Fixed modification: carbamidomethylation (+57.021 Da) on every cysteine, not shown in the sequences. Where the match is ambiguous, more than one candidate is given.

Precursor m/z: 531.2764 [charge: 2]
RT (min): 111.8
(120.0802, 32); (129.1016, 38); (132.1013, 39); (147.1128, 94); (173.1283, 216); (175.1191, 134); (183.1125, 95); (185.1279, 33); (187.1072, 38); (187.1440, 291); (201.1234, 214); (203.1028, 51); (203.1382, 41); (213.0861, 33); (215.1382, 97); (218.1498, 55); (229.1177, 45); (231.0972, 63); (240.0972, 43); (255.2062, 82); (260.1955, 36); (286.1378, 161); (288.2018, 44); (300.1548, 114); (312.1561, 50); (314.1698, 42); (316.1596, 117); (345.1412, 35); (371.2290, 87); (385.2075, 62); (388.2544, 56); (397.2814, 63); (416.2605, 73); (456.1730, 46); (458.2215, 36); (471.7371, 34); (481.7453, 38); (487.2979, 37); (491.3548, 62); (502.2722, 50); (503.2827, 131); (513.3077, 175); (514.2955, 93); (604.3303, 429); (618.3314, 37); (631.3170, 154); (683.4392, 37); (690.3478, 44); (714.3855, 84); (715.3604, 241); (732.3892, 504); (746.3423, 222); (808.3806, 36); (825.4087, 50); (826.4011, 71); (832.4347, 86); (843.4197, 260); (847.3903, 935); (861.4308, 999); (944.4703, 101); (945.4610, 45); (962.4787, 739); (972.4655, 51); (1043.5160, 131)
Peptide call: VTEQTDQLK, very strong, 99%
Modifications: none
Precursor mass error: -1.7 ppm
Intensity explained: 53%
Cleavages seen: 8 of 8
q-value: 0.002
Neutral mass: 1060.538 Da
Residues whose order the peaks leave open: none
Peak assignments: y1 +K (147.1128); y2 +L (260.1955); y3 +Q (388.2544); y4 +D (503.2827); y5 +T (604.3303); y6 +Q (732.3892); y7 +E (861.4308); y8 +T (962.4787); y8^2 (481.7453); b2 +VT (201.1234); b4 +EQ (458.2215); y1-H2O (129.1016); y3-NH3 (371.2290); y6-NH3 (715.3604); y7-H2O (843.4197); y8-H2O (944.4703); y8-NH3 (945.4610); b2-H2O (183.1125); b3-H2O (312.1561); a2 (173.1283); int TE-CO (203.1028); int TE-H2O (213.0861); int TE (231.0972); int QTD (345.1412)

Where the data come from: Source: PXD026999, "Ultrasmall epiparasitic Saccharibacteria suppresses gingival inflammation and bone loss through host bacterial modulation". Organism(s): Schaalia odontolytica. Experimental condition: material: cell wall; medium: brain heart infusion (BHI) broth; time: 24 h growth; extract: mutanolysin-released cell wall proteins. The digestion used trypsin. What were the spectra measured on? Orbitrap Fusion.